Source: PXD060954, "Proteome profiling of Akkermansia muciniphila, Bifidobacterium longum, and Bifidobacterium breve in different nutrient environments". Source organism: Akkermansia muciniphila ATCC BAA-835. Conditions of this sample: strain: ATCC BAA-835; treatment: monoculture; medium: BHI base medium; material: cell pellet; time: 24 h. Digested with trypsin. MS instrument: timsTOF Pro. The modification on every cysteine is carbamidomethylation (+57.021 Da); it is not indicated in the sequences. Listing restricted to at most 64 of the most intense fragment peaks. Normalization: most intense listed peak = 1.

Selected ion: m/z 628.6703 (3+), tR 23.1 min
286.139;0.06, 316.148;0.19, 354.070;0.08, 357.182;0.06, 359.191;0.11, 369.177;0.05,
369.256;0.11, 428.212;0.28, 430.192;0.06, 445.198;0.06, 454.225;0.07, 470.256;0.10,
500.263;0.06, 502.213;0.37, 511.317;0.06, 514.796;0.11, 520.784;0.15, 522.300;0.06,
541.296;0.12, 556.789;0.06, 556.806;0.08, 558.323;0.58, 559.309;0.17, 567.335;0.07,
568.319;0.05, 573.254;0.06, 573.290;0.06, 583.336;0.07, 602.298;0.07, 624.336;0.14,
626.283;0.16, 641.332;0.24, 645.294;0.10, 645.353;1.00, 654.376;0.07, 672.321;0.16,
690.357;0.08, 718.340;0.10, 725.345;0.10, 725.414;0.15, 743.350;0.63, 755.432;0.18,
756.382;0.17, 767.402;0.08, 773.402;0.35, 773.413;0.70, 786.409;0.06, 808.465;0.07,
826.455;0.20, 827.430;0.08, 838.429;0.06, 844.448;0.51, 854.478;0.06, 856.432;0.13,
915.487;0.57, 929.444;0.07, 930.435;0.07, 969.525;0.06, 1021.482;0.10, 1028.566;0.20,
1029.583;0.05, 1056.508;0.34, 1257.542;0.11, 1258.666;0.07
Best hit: DVTADVAALLAAQSPSVQK
Estimated confidence: 99%
Mods: none; Chemical formula: C81H138N22O29; Calculated mass: 1883.0000 Da; Precursor mass error: -5.8 ppm; Explained intensity: 55%; Bond coverage: 10 of 18; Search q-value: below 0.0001; Observed mass: 1882.989 Da; Residues the ladder does not order: D1-T3, A4-D5, V6-A7, P15-K19
Ion assignments: 286.14: internal-ADV; 316.15: b3; 369.18: b4-H2O; 502.21: b5; 514.80: y10 2+; 541.30: y5-NH3; 558.32: y5; 645.35: y6; 672.32: b7; 725.35: b8-H2O; 743.35: b8; 756.38: y7-NH3; 773.41: y7; 827.43: y8-NH3; 838.43: b9-H2O; 844.45: y8; 856.43: b9; 915.49: y9; 969.53: b10; 1028.57: y10